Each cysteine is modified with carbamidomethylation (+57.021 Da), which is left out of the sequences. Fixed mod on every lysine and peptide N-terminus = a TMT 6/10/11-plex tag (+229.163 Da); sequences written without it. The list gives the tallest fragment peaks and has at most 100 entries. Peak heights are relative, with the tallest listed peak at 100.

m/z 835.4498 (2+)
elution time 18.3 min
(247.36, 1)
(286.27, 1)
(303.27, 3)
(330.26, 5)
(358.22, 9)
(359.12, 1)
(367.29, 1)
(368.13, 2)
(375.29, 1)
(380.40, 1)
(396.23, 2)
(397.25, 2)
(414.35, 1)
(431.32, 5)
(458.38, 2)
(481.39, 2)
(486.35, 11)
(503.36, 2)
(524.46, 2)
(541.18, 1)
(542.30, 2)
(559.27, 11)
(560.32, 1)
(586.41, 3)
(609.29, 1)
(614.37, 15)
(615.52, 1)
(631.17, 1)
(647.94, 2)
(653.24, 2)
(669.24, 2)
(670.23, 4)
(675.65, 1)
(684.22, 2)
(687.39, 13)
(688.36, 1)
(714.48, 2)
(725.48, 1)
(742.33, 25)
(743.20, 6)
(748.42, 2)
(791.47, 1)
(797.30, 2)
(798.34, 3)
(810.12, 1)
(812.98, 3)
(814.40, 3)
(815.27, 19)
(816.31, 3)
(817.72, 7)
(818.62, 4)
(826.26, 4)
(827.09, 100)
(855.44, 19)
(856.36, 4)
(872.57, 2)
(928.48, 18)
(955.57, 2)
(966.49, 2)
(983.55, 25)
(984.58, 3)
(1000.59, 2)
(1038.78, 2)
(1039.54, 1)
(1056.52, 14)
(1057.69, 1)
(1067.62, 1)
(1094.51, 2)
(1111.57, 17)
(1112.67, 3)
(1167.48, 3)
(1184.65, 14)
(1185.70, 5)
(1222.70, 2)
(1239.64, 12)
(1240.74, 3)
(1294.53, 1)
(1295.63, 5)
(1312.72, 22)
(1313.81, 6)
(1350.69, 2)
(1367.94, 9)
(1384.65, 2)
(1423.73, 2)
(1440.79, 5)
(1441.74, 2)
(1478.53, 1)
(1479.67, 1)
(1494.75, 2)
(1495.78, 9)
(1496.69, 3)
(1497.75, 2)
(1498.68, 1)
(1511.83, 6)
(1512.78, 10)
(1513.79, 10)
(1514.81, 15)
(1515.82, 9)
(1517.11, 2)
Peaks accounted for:
m/z 303.27: y2+ +QR
m/z 431.32: y3+ +Q
m/z 559.27: y4+ +Q
m/z 687.39: y5+ +Q
m/z 815.27: y6+ +Q
m/z 928.48: y7+ +L
m/z 1056.52: y8+ +Q
m/z 1184.65: y9+ +Q
m/z 1312.72: y10+ +Q
m/z 358.22: b1+ +Q
m/z 486.35: b2+ +Q
m/z 614.37: b3+ +Q
m/z 742.33: b4+ +Q
m/z 855.44: b5+ +L
m/z 983.55: b6+ +Q
m/z 1111.57: b7+ +Q
m/z 1239.64: b8+ +Q
m/z 1495.78: b10+ +QQ
m/z 542.30: y4-NH3+
m/z 670.23: y5-NH3+
m/z 797.30: y6-H2O+
m/z 798.34: y6-NH3+
m/z 1167.48: y9-NH3+
m/z 1295.63: y10-NH3+
m/z 330.26: a1+
m/z 586.41: a3+
m/z 714.48: a4+
m/z 359.12: b1+ isotope
m/z 560.32: y4+ isotope
m/z 615.52: b3+ isotope
m/z 688.36: y5+ isotope
m/z 743.20: b4+ isotope
m/z 816.31: y6+ isotope
m/z 856.36: b5+ isotope
m/z 984.58: b6+ isotope
m/z 1057.69: y8+ isotope
m/z 1112.67: b7+ isotope
m/z 1185.70: y9+ isotope
m/z 1240.74: b8+ isotope
m/z 1313.81: y10+ isotope
m/z 1496.69: b10+ isotope
First choice: QQQQLQQQQQR, probability 99%
Modifications: only the fixed ones
Formula: C65[13C]4H117N24[15N]O23
Theoretical neutral mass: 1668.8859 Da
Precursor error: -0.5 ppm
Matched intensity: 57%
Cleavages seen: 10 of 10
Source protein: Misshapen-like kinase 1 (Mink1, Q9JM52)
Observed mass: 1668.885 Da
Order not fixed by the main ion series: none

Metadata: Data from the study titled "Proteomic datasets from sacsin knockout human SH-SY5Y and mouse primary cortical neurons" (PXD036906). Taxon: Mus musculus. Proteolytic enzyme: trypsin. Precursor fragmentation: CID. Fragment m/z values are accurate only to about 0.5.